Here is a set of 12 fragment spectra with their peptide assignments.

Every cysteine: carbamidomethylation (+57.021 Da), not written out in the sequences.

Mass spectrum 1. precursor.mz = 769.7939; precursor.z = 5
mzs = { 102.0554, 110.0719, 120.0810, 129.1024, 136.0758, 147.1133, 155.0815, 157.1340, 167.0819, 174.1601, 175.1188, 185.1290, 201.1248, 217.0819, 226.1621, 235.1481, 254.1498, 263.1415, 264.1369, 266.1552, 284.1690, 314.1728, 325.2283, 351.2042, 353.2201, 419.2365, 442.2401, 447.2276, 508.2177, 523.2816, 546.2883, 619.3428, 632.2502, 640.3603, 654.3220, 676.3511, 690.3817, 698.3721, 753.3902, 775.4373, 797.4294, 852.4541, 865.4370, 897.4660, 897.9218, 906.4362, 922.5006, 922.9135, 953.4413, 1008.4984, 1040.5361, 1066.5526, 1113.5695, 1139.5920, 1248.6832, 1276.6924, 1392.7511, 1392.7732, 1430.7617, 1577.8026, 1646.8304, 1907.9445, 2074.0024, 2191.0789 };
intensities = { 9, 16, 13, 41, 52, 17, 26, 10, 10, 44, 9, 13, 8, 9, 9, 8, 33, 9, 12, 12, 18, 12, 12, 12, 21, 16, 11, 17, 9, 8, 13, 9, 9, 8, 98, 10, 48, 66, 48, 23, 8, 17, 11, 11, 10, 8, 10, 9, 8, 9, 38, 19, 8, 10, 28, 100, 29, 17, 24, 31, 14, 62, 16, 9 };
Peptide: IRRPHDYQPLPGM[+15.9949]SENPSVYVPGVVSTVVPDSAHK
How sure: highly likely
Modifications: oxidation on M13 | Species: Rattus norvegicus
Explained peaks: [(1276.6924, "b(10)"), (654.3220, "y(6)"), (1907.9445, "b(16)"), (136.0758, "imm Y"), (753.3902, "y(7)"), (129.1024, "y(1)-H2O"), (1040.5361, "y(10)"), (254.1498, "VPG internal"), (1577.8026, "b(13)"), (1392.7511, "y(14)"), (155.0815, "PG internal"), (1430.7617, "b(12)"), (775.4373, "b(6)"), (353.2201, "VPGV internal"), (1066.5526, "b(8)"), (284.1690, "y(2)"), (852.4541, "y(8)"), (147.1133, "y(1)"), (447.2276, "PSVY internal"), (2074.0024, "b(18)-H2O"), (110.0719, "imm H"), (1646.8304, "b(14)-H2O"), (442.2401, "y(4)"), (1139.5920, "y(11)"), (102.0554, "imm E"), (2191.0789, "b(19)"), (217.0819, "SE internal"), (175.1188, "b(4)(3+)"), (263.1415, "VY internal"), (508.2177, "PDSAH internal"), (201.1248, "TV internal")]

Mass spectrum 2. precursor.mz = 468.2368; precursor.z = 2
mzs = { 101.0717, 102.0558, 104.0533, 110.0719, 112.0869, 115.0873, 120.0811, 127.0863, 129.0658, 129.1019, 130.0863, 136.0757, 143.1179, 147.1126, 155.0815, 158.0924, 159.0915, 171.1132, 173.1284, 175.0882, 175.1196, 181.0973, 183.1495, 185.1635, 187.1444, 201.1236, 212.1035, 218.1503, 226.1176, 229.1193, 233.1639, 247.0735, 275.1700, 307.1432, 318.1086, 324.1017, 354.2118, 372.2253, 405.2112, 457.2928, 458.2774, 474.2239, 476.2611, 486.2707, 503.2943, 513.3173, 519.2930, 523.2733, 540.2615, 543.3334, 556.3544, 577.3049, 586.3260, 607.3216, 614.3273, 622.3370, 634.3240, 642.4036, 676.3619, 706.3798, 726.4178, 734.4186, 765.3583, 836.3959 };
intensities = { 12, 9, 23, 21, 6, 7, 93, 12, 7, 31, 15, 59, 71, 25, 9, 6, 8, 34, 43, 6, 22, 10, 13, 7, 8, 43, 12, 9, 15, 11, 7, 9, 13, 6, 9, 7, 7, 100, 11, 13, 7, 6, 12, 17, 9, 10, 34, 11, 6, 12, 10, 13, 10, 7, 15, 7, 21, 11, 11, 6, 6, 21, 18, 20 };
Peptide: VAMDFPGAK
How sure: almost certain
Modifications: none | Species: Rattus norvegicus
Explained peaks: [(372.2253, "y(4)"), (120.0811, "imm F"), (143.1179, "a(2)"), (201.1236, "y(2)-NH3"), (519.2930, "y(5)"), (171.1132, "b(2)"), (129.1019, "y(1)-H2O"), (147.1126, "y(1)"), (104.0533, "imm M"), (634.3240, "y(6)"), (836.3959, "y(8)"), (765.3583, "y(7)"), (226.1176, "PGA internal"), (130.0863, "y(1)-NH3"), (275.1700, "y(3)"), (101.0717, "GA-CO internal"), (127.0863, "PG-CO internal"), (218.1503, "y(2)"), (155.0815, "PG internal"), (247.0735, "MD internal"), (129.0658, "GA internal"), (354.2118, "y(4)-H2O")]

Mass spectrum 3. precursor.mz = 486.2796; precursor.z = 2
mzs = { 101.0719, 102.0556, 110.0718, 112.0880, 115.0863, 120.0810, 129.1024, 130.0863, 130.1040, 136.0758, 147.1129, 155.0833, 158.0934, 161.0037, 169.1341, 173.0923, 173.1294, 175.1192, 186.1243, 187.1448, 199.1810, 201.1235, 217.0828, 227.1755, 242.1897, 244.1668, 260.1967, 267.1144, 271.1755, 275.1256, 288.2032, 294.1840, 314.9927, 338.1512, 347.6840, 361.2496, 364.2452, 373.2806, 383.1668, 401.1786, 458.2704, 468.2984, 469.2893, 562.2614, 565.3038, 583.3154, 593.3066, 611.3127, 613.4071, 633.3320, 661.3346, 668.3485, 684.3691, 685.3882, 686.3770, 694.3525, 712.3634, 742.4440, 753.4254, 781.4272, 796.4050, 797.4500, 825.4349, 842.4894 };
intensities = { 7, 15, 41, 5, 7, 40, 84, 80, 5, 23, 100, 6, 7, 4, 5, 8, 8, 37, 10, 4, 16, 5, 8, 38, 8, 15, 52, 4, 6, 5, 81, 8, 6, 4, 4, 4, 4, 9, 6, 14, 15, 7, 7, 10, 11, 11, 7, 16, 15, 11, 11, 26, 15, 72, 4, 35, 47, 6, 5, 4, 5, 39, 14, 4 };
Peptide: EDRPITIK
How sure: almost certain
Modifications: none
Explained peaks: [(147.1129, "y(1)"), (129.1024, "y(1)-H2O"), (130.0863, "y(1)-NH3"), (260.1967, "y(2)"), (712.3634, "b(6)"), (694.3525, "b(6)-H2O"), (611.3127, "b(5)"), (102.0556, "a(1)"), (684.3691, "a(6)"), (401.1786, "b(3)"), (217.0828, "a(2)"), (593.3066, "b(5)-H2O"), (383.1668, "b(3)-H2O"), (130.1040, "y(1)-H2O+i"), (112.0880, "imm R-NH3"), (364.2452, "y(6)(2+)"), (347.6840, "b(6)-H2O(2+)")]

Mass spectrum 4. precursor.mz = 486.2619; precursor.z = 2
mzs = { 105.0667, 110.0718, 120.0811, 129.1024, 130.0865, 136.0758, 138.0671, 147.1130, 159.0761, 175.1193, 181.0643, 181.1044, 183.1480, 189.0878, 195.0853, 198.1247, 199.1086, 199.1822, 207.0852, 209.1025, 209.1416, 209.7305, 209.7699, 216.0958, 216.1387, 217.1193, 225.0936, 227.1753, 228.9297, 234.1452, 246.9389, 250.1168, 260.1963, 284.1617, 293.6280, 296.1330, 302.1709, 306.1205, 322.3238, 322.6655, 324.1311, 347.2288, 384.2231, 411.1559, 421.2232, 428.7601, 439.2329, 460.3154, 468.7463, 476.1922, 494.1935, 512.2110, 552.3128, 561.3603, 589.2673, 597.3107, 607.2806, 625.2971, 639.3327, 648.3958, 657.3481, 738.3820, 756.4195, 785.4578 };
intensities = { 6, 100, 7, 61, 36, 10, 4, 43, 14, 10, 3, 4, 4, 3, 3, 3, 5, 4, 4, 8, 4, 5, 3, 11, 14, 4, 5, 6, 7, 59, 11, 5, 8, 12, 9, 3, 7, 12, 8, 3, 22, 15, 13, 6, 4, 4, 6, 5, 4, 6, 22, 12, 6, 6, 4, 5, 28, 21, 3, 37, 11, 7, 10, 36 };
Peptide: DAHSTLLSK
How sure: almost certain
Modifications: none | Species: Rattus norvegicus
Explained peaks: [(110.0718, "imm H"), (129.1024, "y(1)-H2O"), (234.1452, "y(2)"), (147.1130, "y(1)"), (648.3958, "y(6)"), (785.4578, "y(7)"), (130.0865, "y(1)-NH3"), (607.2806, "b(6)-H2O"), (494.1935, "b(5)-H2O"), (324.1311, "b(3)"), (625.2971, "b(6)"), (347.2288, "y(3)"), (159.0761, "a(2)"), (384.2231, "y(7)-H2O(2+)"), (306.1205, "b(3)-H2O"), (284.1617, "STL-H2O internal"), (512.2110, "b(5)"), (209.1025, "AH internal"), (302.1709, "STL internal"), (738.3820, "b(7)"), (227.1753, "LL internal"), (439.2329, "HSTL internal"), (411.1559, "b(4)"), (561.3603, "y(5)"), (460.3154, "y(4)"), (217.1193, "y(2)-NH3"), (199.1822, "LL-CO internal"), (189.0878, "ST internal"), (296.1330, "a(3)")]

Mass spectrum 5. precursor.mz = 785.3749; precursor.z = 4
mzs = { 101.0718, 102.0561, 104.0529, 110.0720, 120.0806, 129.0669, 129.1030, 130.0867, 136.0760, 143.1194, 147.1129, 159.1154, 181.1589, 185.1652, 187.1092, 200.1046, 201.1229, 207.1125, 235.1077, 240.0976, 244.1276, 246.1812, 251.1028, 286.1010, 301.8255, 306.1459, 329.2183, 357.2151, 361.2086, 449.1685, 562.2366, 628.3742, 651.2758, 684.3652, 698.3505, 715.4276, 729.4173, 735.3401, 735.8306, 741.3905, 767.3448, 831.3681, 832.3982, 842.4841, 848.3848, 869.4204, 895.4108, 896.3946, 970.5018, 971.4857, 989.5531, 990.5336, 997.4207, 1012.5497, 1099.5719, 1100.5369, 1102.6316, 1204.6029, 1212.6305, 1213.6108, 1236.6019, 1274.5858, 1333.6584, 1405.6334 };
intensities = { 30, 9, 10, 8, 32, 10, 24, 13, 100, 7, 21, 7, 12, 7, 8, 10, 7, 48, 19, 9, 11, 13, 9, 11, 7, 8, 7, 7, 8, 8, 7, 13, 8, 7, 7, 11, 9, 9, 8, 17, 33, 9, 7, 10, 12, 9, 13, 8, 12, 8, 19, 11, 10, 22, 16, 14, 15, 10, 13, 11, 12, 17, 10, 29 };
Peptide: EREM[+15.9949]AEIRDQMQQQLNDYEQLLDVK
How sure: highly likely
Modifications: oxidation on M4
Explained peaks: [(136.0760, "imm Y"), (767.3448, "b(12)(2+)"), (101.0718, "imm Q"), (1405.6334, "b(11)"), (129.1030, "y(1)-H2O"), (147.1129, "y(1)"), (1274.5858, "b(10)"), (895.4108, "b(14)(2+)"), (130.0867, "y(1)-NH3"), (246.1812, "y(2)"), (1236.6019, "y(10)"), (990.5336, "y(8)-NH3"), (715.4276, "y(6)"), (104.0529, "imm M"), (102.0561, "a(1)"), (831.3681, "b(13)(2+)"), (361.2086, "y(3)"), (562.2366, "b(4)")]

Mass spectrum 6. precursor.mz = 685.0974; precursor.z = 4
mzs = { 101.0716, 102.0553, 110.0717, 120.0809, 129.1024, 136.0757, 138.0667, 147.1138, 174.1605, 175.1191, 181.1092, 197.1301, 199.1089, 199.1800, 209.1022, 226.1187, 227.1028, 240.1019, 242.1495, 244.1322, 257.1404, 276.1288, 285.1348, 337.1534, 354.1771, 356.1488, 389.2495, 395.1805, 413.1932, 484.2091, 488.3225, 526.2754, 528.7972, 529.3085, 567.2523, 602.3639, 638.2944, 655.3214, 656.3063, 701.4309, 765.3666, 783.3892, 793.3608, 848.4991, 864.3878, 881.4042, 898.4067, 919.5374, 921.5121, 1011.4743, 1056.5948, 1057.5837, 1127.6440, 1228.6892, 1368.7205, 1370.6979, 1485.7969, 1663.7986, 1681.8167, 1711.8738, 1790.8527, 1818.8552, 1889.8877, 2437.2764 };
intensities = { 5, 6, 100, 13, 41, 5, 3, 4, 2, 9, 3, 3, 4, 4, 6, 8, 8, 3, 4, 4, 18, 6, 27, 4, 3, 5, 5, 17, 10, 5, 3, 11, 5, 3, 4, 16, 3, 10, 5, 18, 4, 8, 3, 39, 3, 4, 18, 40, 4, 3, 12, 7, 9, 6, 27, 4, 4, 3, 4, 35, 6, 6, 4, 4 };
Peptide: HFQLEQDKPEEQTAHAFVNVLTR
How sure: almost certain
Modifications: none | Species: Rattus norvegicus
Explained peaks: [(110.0717, "imm H"), (919.5374, "y(8)"), (848.4991, "y(7)"), (1711.8738, "y(15)"), (285.1348, "b(2)"), (701.4309, "y(6)"), (257.1404, "a(2)"), (898.4067, "b(7)"), (395.1805, "b(3)-H2O"), (602.3639, "y(5)"), (120.0809, "imm F"), (1056.5948, "y(9)"), (526.2754, "b(4)"), (655.3214, "b(5)"), (413.1932, "b(3)"), (175.1191, "y(1)"), (1127.6440, "y(10)"), (783.3892, "b(6)"), (227.1028, "PE internal"), (1790.8527, "a(15)"), (1228.6892, "y(11)"), (1818.8552, "b(15)"), (102.0553, "imm E"), (209.1022, "AH internal"), (528.7972, "y(9)(2+)"), (356.1488, "PEE internal"), (101.0716, "imm Q"), (389.2495, "y(3)"), (1485.7969, "y(13)"), (199.1089, "PE-CO internal"), (1889.8877, "b(16)"), (242.1495, "QL internal"), (765.3666, "b(6)-H2O"), (1663.7986, "b(14)-H2O"), (488.3225, "y(4)"), (638.2944, "b(5)-NH3"), (181.1092, "AH-CO internal")]

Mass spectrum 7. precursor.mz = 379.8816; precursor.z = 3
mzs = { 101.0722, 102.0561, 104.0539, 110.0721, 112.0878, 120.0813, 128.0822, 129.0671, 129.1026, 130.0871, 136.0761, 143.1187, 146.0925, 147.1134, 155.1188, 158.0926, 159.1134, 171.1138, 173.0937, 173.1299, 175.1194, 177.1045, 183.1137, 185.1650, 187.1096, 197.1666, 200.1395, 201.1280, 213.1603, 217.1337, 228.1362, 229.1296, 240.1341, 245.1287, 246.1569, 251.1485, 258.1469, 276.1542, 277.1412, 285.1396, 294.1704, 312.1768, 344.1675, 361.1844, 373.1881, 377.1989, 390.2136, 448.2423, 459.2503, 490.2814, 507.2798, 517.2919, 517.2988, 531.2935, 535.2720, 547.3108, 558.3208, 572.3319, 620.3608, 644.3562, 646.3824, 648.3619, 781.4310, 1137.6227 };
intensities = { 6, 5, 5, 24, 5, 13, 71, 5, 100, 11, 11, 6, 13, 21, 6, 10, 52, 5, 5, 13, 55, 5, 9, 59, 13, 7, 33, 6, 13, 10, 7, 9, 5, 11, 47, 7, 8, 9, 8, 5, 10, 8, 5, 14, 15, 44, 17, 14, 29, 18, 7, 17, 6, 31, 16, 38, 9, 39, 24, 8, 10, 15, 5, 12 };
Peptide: HRPSGLIMAR
How sure: almost certain
Modifications: none | Species: Rattus norvegicus
Explained peaks: [(175.1194, "y(1)"), (246.1569, "y(2)"), (377.1989, "y(3)"), (620.3608, "a(6)"), (110.0721, "imm H"), (490.2814, "y(4)"), (535.2720, "b(5)"), (648.3619, "b(6)"), (187.1096, "b(3)-H2O(2+)"), (158.0926, "y(1)-NH3"), (294.1704, "b(2)"), (276.1542, "b(2)-H2O"), (229.1296, "y(2)-NH3"), (258.1469, "SGL internal"), (277.1412, "b(2)-NH3"), (507.2798, "a(5)"), (104.0539, "imm M"), (240.1341, "SGL-H2O internal"), (112.0878, "imm R-NH3")]

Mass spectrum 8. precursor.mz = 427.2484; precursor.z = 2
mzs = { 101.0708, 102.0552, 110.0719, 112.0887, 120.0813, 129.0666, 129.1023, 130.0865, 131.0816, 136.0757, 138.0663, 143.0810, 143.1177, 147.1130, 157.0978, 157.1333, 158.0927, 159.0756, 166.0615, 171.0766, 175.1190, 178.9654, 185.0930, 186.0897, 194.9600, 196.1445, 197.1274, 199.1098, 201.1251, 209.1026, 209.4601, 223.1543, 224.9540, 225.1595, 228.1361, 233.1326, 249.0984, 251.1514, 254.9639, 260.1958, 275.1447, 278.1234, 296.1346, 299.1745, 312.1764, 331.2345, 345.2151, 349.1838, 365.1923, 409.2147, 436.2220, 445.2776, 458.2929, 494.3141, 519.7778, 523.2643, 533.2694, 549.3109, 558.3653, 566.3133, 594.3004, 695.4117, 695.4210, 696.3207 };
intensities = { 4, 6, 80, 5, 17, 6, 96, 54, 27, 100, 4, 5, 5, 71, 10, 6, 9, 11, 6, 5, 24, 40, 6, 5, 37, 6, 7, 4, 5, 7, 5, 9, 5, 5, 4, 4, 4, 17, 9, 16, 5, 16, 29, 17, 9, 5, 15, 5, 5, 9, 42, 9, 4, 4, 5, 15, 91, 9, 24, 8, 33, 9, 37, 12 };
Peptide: SAHLNALK
How sure: almost certain
Modifications: none | Species: Rattus norvegicus
Explained peaks: [(129.1023, "y(1)-H2O"), (110.0719, "imm H"), (147.1130, "y(1)"), (130.0865, "y(1)-NH3"), (695.4210, "y(6)"), (594.3004, "b(6)"), (296.1346, "b(3)"), (131.0816, "a(2)"), (558.3653, "y(5)"), (299.1745, "LNA internal"), (260.1958, "y(2)"), (278.1234, "b(3)-H2O"), (523.2643, "b(5)"), (159.0756, "b(2)"), (445.2776, "y(4)"), (409.2147, "b(4)"), (365.1923, "HLN internal"), (331.2345, "y(3)")]

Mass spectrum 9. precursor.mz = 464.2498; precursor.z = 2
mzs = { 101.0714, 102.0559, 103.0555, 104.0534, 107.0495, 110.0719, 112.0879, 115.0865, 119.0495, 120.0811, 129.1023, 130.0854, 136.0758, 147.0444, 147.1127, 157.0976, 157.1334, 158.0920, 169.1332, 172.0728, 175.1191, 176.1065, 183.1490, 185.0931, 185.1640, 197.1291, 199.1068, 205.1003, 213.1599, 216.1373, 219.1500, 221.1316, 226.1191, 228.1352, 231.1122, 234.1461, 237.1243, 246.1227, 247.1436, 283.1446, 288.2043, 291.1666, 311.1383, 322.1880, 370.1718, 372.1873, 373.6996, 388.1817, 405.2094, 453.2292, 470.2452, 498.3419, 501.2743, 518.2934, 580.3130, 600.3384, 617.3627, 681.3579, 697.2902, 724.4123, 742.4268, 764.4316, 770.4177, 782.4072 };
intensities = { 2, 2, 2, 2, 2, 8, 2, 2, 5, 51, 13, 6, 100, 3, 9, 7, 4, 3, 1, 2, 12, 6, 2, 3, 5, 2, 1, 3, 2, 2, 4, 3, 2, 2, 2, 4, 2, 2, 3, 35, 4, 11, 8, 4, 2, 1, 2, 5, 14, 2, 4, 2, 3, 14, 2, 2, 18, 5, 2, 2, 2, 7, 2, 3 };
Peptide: YFVLNGSK
How sure: almost certain
Modifications: none | Species: Rattus norvegicus
Explained peaks: [(136.0758, "imm Y"), (120.0811, "imm F"), (283.1446, "a(2)"), (617.3627, "y(6)"), (518.2934, "y(5)"), (405.2094, "y(4)"), (129.1023, "y(1)-H2O"), (291.1666, "y(3)"), (147.1127, "y(1)"), (311.1383, "b(2)"), (764.4316, "y(7)"), (130.0854, "y(1)-NH3"), (388.1817, "y(4)-NH3"), (185.1640, "VL-CO internal"), (234.1461, "y(2)"), (219.1500, "FV-CO internal"), (247.1436, "FV internal"), (213.1599, "VL internal"), (228.1352, "LN internal"), (172.0728, "NG internal"), (600.3384, "y(6)-NH3"), (216.1373, "y(2)-H2O"), (372.1873, "LNGS internal")]

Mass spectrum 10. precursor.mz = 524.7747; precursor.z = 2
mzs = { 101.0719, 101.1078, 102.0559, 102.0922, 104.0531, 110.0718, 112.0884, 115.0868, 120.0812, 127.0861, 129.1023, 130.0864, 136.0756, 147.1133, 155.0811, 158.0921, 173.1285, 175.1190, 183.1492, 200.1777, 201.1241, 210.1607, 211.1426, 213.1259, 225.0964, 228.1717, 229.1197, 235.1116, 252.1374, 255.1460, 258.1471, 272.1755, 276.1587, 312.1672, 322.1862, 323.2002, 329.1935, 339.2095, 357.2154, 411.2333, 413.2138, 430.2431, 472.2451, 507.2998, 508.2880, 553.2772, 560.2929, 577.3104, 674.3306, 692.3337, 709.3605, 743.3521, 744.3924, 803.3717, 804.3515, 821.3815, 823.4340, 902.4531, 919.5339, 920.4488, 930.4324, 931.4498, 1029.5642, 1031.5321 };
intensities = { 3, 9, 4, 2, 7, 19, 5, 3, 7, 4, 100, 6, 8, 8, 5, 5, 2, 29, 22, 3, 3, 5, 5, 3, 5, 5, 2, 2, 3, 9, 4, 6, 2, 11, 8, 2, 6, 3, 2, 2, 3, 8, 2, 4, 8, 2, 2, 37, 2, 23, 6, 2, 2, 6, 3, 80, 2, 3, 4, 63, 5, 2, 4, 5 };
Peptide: KVEDFTGPR
How sure: almost certain
Modifications: none | Species: Rattus norvegicus
Explained peaks: [(821.3815, "y(7)"), (920.4488, "y(8)"), (577.3104, "y(5)"), (175.1190, "y(1)"), (692.3337, "y(6)"), (312.1672, "y(3)-NH3"), (255.1460, "y(2)-NH3"), (101.1078, "a(1)"), (430.2431, "y(4)"), (120.0812, "imm F"), (803.3717, "y(7)-H2O"), (329.1935, "y(3)"), (272.1755, "y(2)"), (211.1426, "b(2)-NH3"), (228.1717, "b(2)"), (210.1607, "b(2)-H2O"), (158.0921, "y(1)-NH3"), (112.0884, "imm R-NH3"), (155.0811, "GP internal"), (127.0861, "GP-CO internal"), (102.0559, "imm E"), (804.3515, "y(7)-NH3"), (413.2138, "y(4)-NH3"), (902.4531, "y(8)-H2O"), (200.1777, "a(2)"), (201.1241, "VE-CO internal"), (229.1197, "VE internal"), (674.3306, "y(6)-H2O"), (560.2929, "y(5)-NH3"), (357.2154, "b(3)"), (472.2451, "b(4)")]

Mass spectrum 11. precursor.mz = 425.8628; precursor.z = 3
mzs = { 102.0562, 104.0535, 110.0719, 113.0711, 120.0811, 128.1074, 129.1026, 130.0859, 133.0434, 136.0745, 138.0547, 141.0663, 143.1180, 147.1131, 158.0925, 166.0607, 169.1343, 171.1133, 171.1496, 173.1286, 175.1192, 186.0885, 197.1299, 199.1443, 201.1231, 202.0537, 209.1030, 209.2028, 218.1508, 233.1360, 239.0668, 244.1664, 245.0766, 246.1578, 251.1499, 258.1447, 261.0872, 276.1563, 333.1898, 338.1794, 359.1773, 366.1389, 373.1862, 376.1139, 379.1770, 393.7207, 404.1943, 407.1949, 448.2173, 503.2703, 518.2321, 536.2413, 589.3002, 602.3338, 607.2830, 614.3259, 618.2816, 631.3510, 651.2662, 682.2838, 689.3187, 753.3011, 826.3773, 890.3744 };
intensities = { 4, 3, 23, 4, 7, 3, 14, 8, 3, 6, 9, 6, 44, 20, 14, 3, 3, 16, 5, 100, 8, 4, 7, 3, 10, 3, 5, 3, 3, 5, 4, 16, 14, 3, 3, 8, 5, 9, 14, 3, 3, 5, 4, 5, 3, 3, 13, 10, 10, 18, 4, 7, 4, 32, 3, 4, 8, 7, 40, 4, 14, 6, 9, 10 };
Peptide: NASIHASM[+15.9949]DSAR
How sure: highly likely
Modifications: oxidation on M8 | Species: Rattus norvegicus
Explained peaks: [(110.0719, "imm H"), (158.0925, "a(2)"), (333.1898, "y(3)"), (890.3744, "y(8)"), (448.2173, "y(4)"), (175.1192, "y(1)"), (186.0885, "b(2)"), (682.2838, "y(6)"), (104.0535, "imm M"), (246.1578, "y(2)")]

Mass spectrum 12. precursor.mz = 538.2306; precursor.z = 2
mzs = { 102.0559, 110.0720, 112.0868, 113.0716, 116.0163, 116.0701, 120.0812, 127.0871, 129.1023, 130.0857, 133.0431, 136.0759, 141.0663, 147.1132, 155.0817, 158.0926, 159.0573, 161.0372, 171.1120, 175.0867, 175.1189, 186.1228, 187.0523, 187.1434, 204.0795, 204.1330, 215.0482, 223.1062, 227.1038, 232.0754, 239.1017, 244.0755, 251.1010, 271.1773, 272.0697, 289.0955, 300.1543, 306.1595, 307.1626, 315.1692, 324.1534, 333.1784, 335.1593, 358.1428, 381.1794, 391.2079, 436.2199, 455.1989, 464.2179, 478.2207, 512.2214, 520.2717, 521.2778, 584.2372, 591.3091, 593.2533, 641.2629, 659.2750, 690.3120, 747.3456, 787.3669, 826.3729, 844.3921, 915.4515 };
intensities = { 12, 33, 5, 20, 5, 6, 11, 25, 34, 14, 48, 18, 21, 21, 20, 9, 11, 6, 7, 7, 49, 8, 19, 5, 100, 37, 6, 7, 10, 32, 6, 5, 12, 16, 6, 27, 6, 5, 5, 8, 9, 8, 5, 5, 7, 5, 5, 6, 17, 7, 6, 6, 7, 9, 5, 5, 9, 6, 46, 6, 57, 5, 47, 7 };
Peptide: CAGPPEMEGK
How sure: almost certain
Modifications: only the fixed ones
Explained peaks: [(204.0795, "a(2)"), (787.3669, "y(7)"), (133.0431, "a(1)"), (844.3921, "y(8)"), (690.3120, "y(6)"), (204.1330, "y(2)"), (129.1023, "y(1)-H2O"), (232.0754, "b(2)"), (289.0955, "b(3)"), (127.0871, "GP-CO internal"), (147.1132, "y(1)"), (155.0817, "GP internal"), (464.2179, "y(4)"), (130.0857, "y(1)-NH3"), (102.0559, "imm E"), (227.1038, "PE internal"), (641.2629, "PPEMEG internal"), (324.1534, "PPE internal"), (584.2372, "PPEME internal"), (333.1784, "y(3)"), (186.1228, "y(2)-H2O"), (315.1692, "y(3)-H2O"), (381.1794, "GPPE internal"), (455.1989, "PPEM internal"), (593.2533, "y(5)"), (358.1428, "PEM internal"), (826.3729, "y(8)-H2O")]

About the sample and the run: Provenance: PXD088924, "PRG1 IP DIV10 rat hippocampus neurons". The sample analysed here came from Rattus norvegicus. Proteins were subjected to digestion with trypsin. Which instrument? Q Exactive HF-X. Peaks come from MaxQuant's processed lists, in which most multiply charged fragments are given as 1+.